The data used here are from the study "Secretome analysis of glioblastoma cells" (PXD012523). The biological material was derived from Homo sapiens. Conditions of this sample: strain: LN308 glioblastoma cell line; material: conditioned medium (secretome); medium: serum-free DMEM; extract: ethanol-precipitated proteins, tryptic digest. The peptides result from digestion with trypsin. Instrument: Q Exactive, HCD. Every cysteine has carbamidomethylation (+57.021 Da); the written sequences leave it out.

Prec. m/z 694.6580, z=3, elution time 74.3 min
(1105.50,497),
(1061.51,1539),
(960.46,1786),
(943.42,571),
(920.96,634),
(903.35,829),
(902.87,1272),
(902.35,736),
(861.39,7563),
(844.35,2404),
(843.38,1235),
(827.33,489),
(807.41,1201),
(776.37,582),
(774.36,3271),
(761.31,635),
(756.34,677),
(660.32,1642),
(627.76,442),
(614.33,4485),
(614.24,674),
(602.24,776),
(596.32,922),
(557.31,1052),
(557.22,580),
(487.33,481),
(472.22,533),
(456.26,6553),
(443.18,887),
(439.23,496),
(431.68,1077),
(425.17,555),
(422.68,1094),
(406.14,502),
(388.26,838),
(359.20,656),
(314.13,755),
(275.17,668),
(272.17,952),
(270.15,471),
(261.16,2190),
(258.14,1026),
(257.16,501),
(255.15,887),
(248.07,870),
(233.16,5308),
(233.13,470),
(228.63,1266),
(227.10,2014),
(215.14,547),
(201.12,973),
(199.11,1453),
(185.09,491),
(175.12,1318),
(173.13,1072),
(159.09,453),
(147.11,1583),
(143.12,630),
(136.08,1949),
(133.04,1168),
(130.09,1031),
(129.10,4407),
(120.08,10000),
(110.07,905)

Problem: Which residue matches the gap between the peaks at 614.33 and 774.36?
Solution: Gap of 160.03 observed, consistent with residue mass 160.03 for cysteine (C) with carbamidomethylation.

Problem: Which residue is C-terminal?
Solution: Arginine, written R.

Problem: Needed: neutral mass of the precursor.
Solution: The m/z less the proton mass (1.00728), all multiplied by 3, is 2080.952 Da.

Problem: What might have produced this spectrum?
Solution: FLPESENGFTVSCGTPSPR, very strong

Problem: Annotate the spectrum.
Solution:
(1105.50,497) none,
(1061.51,1539) y10,
(960.46,1786) y9,
(943.42,571) y9-NH3,
(920.96,634) none,
(903.35,829) none,
(902.87,1272) none,
(902.35,736) none,
(861.39,7563) y8,
(844.35,2404) none,
(843.38,1235) y8-H2O,
(827.33,489) none,
(807.41,1201) none,
(776.37,582) none,
(774.36,3271) y7,
(761.31,635) none,
(756.34,677) y7-H2O,
(660.32,1642) none,
(627.76,442) none,
(614.33,4485) y6,
(614.24,674) int PESENG,
(602.24,776) none,
(596.32,922) y6-H2O,
(557.31,1052) y5,
(557.22,580) int PESEN,
(487.33,481) none,
(472.22,533) y9-NH3^2,
(456.26,6553) y4,
(443.18,887) int PESE,
(439.23,496) y4-NH3,
(431.68,1077) none,
(425.17,555) none,
(422.68,1094) none,
(406.14,502) int SCGT,
(388.26,838) none,
(359.20,656) y3,
(314.13,755) int PES,
(275.17,668) none,
(272.17,952) y2,
(270.15,471) y5-H2O^2,
(261.16,2190) b2,
(258.14,1026) none,
(257.16,501) none,
(255.15,887) y2-NH3,
(248.07,870) int SC,
(233.16,5308) a2,
(233.13,470) none,
(228.63,1266) y4^2,
(227.10,2014) int PE,
(215.14,547) none,
(201.12,973) int TV,
(199.11,1453) int TP,
(185.09,491) int PS,
(175.12,1318) y1,
(173.13,1072) int TV-CO,
(159.09,453) none,
(147.11,1583) none,
(143.12,630) none,
(136.08,1949) none,
(133.04,1168) imm C(cam),
(130.09,1031) none,
(129.10,4407) none,
(120.08,10000) imm F,
(110.07,905) none

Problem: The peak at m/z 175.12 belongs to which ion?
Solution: The peak at m/z 175.12 is y1: the last residue (R), charge 1+.

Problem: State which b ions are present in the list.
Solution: b2.

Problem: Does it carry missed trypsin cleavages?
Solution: No missed cleavages.